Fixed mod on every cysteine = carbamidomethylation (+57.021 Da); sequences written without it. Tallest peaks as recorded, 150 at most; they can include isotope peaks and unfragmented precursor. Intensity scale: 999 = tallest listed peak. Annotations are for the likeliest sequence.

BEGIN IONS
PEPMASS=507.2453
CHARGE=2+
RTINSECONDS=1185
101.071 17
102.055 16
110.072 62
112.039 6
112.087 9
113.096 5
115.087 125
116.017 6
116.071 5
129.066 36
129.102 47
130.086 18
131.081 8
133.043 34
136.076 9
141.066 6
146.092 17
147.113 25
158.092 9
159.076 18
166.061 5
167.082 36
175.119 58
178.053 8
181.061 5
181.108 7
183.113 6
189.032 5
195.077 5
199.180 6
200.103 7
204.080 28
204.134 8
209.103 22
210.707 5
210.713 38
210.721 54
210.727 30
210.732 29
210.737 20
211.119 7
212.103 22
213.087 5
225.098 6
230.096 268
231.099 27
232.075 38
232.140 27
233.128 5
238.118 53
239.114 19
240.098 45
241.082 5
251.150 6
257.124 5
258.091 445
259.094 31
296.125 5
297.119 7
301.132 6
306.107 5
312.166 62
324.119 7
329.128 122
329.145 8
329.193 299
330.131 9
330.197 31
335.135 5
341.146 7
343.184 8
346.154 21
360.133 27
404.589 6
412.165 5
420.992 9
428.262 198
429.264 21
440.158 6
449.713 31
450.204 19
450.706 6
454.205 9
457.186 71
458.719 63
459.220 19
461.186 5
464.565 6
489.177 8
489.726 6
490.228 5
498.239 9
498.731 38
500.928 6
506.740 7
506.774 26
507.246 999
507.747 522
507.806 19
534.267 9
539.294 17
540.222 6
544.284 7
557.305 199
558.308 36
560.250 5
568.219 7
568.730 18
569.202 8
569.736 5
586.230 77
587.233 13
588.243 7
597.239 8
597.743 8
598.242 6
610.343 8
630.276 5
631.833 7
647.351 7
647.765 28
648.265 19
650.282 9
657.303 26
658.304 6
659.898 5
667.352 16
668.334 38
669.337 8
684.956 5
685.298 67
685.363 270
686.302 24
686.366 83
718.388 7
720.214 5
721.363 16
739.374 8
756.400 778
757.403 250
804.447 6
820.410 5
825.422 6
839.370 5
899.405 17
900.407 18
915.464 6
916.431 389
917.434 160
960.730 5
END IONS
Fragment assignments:
ion	m/z
y(1) +R	175.12
y(2) +G	232.14
y(3) +P	329.19
y(4) +V	428.26
y(5) +E	557.31
y(6) +Q	685.36
y(6)^2	343.18
y(7) +A	756.40
y(8) +C	916.43
y(8)^2	458.72
b(2) +PC	258.09
b(3) +A	329.13
b(4) +Q	457.19
b(5) +E	586.23
b(6) +V	685.30
b(8) +PG	839.37
y(1)-17	158.09
y(3)-17	312.17
y(5)-18	539.29
y(6)-18	667.35
y(6)-17	668.33
y(7)-17	739.37
y(8)-17	899.41
y(8)-18^2	449.71
y(8)-17^2	450.20
b(4)-17	440.16
b(5)-18	568.22
b(5)-17	569.20
a(2)	230.10
a(3)	301.13
a(6)	657.30
prec-18^2	498.24
prec-17^2	498.73
prec^2	507.25
internal AQ	200.10
internal CA-28	204.08
internal CA	232.08
internal AQE	329.15
internal CAQ	360.13
internal CAQE	489.18
imm. Q	101.07
imm. E	102.06
imm. R-17	112.09
imm. C(cam)	133.04
a(2) iso1	231.10
b(2) iso1	259.09
b(3) iso1	330.13
y(3) iso1	330.20
y(4) iso1	429.26
y(8)-17^2 iso1	450.71
y(8)^2 iso1	459.22
prec^2 iso1	507.75
y(5) iso1	558.31
b(5) iso1	587.23
a(6) iso1	658.30
y(6)-17 iso1	669.34
b(6) iso1	686.30
y(6) iso1	686.37
y(7) iso1	757.40
y(8)-17 iso1	900.41
y(8) iso1	917.43
Likeliest peptide: PCAQEVPGR, probability 0.99
Molecular formula: C41H68N14O14S
Calculated monoisotopic mass: 1012.4760 Da
Precursor mass error: +0.0 ppm
Matched intensity: 83%
Cleavages seen: 8 of 8

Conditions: The sample was sourced from Homo sapiens. The sample: strain: U2OS; material: cells; method: Q Exactive HF; fraction: F1. Protease: trypsin. Ions fragmented via HCD.